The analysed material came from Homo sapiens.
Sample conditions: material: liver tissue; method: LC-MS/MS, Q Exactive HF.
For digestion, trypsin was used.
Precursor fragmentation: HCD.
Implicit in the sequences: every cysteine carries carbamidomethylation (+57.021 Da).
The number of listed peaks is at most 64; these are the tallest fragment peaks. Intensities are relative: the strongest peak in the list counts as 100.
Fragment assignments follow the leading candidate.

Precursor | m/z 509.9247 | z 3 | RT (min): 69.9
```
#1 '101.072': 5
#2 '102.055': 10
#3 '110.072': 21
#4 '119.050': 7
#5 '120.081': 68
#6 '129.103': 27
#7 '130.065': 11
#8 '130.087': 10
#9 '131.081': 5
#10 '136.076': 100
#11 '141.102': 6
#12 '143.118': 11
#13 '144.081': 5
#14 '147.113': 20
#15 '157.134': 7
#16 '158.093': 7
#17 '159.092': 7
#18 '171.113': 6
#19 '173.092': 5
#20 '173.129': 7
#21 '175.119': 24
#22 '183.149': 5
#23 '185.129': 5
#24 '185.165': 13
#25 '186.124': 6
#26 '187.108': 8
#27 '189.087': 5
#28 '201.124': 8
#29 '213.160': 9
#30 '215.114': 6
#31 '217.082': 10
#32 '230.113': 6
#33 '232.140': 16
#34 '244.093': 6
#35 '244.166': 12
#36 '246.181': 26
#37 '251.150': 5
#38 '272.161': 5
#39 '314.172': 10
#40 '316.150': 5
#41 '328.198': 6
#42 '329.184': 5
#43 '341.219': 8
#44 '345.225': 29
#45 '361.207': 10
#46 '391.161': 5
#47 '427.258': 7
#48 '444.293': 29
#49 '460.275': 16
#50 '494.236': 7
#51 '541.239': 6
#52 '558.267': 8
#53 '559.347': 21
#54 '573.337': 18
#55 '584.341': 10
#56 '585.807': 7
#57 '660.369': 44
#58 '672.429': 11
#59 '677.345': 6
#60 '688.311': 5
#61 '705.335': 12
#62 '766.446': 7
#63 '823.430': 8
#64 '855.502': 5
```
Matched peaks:
y1 +R	175.119
y2 +G	232.140
y3 +L	345.225
y4 +V	444.293
y5 +E	573.337
y6 +S	660.369
y7 +Y	823.430
b2²⁺ +KW	158.093
b4 +DQ	558.267
b5 +F	705.335
y2-NH3	215.114
y3-NH3	328.198
b4-NH3	541.239
b5-NH3	688.311
a5	677.345
LG-CO internal	143.118
LG internal	171.113
VL-CO internal	185.165
SE-CO internal	189.087
VL internal	213.160
SE internal	217.082
DQ internal	244.093
SEV internal	316.150
DQF internal	391.161
imm(Q)	101.072
imm(E)	102.055
imm(F)	120.081
imm(Y)	136.076
imm(W)	159.092
Proposed peptide: KWDQFYSEVLGR
Probability: 0.99
PTMs: none; Molecular formula: C71H102N18O20; Error: +0.3 ppm; Share of listed intensity explained: 59%; Precursor neutral mass: 1526.752 Da